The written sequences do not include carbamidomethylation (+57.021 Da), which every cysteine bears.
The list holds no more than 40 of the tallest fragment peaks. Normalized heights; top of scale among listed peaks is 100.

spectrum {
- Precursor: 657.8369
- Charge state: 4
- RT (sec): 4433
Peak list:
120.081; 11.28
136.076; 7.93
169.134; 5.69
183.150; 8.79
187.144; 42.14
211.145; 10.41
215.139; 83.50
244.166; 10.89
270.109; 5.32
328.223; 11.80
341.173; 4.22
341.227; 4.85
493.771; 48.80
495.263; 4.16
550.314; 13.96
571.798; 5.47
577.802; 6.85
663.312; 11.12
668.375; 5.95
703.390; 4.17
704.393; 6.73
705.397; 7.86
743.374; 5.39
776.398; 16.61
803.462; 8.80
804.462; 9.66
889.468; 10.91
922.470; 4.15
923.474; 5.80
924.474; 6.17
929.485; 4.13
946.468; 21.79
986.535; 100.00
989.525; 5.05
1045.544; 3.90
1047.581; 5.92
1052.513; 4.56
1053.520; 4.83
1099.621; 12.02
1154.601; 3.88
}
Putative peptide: VCSPIISGLYQGAGAPGAGGFGAQAPPK
ID confidence: uncertain
Neutral mass: 2627.318 Da
Marked peaks:
immonium F: 120.081
immonium Y: 136.076
y2: 244.166
y13^2+: 577.802
y7: 668.375
y10: 929.485
y13: 1154.601

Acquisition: The sample analysed here came from Mus musculus. Conditions of this sample: material: primary myoblasts; genotype: floxed control (Tnf flox); time: 2 days differentiation; extract: cytoplasmic protein fraction. Protein cleavage by trypsin. Note that the data were acquired on Orbitrap Exploris 480 with HCD fragmentation.